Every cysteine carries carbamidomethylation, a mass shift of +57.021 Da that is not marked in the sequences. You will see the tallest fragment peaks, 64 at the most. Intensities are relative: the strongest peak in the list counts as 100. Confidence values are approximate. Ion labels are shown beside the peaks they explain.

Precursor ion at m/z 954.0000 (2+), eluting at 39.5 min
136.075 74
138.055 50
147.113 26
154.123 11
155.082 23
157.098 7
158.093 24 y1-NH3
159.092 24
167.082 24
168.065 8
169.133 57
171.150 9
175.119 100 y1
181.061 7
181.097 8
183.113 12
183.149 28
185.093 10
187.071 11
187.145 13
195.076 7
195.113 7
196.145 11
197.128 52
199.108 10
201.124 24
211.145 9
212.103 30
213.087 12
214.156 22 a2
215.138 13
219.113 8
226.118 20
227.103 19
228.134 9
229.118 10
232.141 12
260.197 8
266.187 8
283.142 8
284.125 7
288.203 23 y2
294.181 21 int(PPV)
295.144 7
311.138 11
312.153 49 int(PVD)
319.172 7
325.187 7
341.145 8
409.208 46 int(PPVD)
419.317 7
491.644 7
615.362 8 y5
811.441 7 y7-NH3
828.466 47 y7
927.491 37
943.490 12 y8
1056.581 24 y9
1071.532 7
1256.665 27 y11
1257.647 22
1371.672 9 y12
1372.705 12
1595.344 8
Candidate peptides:
#1 QLPPVDAELDNVNNVLR selected as M+1 | 0.75
#2 Q[+0.9840]LPPVDAELDNVNNVLR | 0.15
The extra dalton could be deamidation or an isotope peak.
From protein: Prominin-1 (PROM1, O43490)
Position in protein: 334-350

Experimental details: Sample source (organism): Homo sapiens. Peptides were produced with trypsin as the protease. Fragmentation was done with HCD.